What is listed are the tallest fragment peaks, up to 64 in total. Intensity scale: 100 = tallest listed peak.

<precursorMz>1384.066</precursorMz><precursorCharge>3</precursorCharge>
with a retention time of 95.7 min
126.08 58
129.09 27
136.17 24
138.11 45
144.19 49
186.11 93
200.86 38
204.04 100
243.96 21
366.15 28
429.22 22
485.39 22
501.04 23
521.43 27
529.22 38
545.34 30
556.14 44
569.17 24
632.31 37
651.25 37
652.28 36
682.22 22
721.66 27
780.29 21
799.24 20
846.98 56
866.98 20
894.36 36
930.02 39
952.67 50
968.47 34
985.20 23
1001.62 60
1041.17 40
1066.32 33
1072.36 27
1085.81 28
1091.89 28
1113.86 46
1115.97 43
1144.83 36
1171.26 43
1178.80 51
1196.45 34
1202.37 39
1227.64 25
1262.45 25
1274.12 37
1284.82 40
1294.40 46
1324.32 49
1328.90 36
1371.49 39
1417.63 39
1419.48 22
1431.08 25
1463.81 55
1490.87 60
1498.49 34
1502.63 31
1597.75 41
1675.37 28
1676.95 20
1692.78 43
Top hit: AQEIAIQNRLPTVYLVDSGGAFLPLQAELFPDKQHGGR with an M+1 precursor
Posterior probability: 25%
Neutral mass: 4149.176 Da (M+1 peak)
Annotation: y15 = 1692.78, b14 = 1597.75, y19++ = 1041.17, y8 = 894.36, b28++ = 1498.49, y9++ = 521.43, Y immonium = 136.17, b10++ = 569.17, y6 = 682.22, y7-NH3 = 780.29, b14++ = 799.24, b31++ = 1676.95

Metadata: The sample was obtained from Xenopus laevis. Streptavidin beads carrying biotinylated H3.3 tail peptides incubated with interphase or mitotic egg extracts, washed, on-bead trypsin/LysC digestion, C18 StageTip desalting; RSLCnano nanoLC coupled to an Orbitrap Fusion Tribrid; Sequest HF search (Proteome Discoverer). Experimental condition: material: egg extract; extract: biotinylated H3.3 N-terminal tail peptide pull-down, streptavidin beads. Proteins were cut into peptides with trypsin. Peptides were fragmented with HCD. Fragment m/z values are accurate only to about 0.5.